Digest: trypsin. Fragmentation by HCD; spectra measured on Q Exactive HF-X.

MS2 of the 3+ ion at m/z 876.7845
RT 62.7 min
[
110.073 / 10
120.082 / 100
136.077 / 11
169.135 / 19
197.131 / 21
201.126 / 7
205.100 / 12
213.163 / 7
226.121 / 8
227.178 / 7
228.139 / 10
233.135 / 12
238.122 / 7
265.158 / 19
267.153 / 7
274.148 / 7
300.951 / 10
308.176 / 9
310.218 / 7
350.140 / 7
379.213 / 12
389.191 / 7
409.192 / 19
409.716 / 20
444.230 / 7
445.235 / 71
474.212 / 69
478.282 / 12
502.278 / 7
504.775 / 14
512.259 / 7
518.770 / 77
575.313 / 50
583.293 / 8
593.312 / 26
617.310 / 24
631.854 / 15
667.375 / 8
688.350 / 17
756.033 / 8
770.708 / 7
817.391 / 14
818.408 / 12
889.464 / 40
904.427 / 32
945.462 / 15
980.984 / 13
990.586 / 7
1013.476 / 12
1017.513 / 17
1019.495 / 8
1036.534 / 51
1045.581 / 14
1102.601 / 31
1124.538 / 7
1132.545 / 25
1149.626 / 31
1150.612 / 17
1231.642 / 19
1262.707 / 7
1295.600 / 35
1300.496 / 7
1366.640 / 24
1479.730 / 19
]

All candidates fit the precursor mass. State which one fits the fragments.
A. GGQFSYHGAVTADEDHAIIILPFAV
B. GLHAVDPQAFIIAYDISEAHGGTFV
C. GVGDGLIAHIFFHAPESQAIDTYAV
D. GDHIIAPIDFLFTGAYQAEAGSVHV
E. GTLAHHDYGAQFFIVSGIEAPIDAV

Candidate B. Count of matched b and y ions: 0 for A, 24 for B, 0 for C, 0 for D and 1 for E.

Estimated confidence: 0.99
Peaks accounted for: 110.073 immonium H | 120.082 immonium F | 136.077 immonium Y | 201.126 int(IS) | 226.121 int(PQ) | 227.178 int(II) | 265.158 y2 | 308.176 b3 | 350.140 int(AYD) | 379.213 b4 | 409.716 b8^2+ | 444.230 int(PQAF) | 445.235 b9^2+ | 478.282 b5 | 518.770 b10^2+ | 575.313 b11^2+ | 593.312 b6 | 617.310 y6 | 631.854 b12^2+ | 667.375 b13^2+ | 688.350 y7 | 817.391 y8 | 889.464 b9 | 904.427 y9 | 1017.513 y10 | 1036.534 b10 | 1132.545 y11 | 1149.626 b11 | 1262.707 b12 | 1295.600 y12 | 1366.640 y13 | 1479.730 y14